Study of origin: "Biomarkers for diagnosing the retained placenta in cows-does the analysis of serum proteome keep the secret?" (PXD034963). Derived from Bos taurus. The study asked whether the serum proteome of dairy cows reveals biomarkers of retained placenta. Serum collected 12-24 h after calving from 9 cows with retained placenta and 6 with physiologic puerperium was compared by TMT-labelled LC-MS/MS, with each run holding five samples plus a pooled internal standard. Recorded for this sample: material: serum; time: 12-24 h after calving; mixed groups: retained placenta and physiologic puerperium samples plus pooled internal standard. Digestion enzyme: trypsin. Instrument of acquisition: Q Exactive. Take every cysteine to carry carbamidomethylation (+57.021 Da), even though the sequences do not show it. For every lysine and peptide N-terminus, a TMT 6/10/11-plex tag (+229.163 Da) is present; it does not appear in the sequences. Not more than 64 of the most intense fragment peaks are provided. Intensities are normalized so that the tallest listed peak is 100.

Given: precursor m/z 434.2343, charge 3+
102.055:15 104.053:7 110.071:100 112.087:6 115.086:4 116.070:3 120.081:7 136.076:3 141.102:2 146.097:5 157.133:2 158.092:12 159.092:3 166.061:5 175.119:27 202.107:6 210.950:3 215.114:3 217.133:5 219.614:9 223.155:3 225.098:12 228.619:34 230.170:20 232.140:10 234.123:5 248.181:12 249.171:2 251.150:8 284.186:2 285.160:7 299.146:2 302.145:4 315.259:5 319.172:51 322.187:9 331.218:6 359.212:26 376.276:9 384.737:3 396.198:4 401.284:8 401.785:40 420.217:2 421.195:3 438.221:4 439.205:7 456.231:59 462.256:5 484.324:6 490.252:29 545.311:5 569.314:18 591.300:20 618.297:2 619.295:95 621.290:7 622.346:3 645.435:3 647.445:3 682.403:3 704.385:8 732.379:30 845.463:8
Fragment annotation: {"102.055": "immonium E", "104.053": "immonium M", "110.071": "immonium H", "112.087": "immonium R-NH3", "158.092": "y1-NH3", "175.119": "y1", "215.114": "y2-NH3", "219.614": "y4-H2O++", "223.155": "internal-LH-CO", "225.098": "internal-HS", "228.619": "y4++", "230.170": "whole tag", "232.140": "y2", "251.150": "internal-LH", "285.160": "y5++", "302.145": "y3-NH3", "319.172": "y3", "331.218": "a1", "359.212": "b1", "438.221": "y4-H2O", "439.205": "y4-NH3", "456.231": "y4", "462.256": "a2", "490.252": "b2", "569.314": "y5", "591.300": "a3", "619.295": "b3", "682.403": "y6", "704.385": "a4", "732.379": "b4", "845.463": "b5"}
Putative peptide: EMEILHSGR
Reliability: 99%
Not ruled out: -
Formula: C52[13C]4H94N15[15N]O17S
Theoretical neutral mass: 1299.6808 Da
Bond coverage: 8 of 8
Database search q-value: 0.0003
Source protein: Complement component C6 (C6, Q29RU4)
Location: 923-931
Taxon: Bos taurus
Order not fixed by the main ion series: none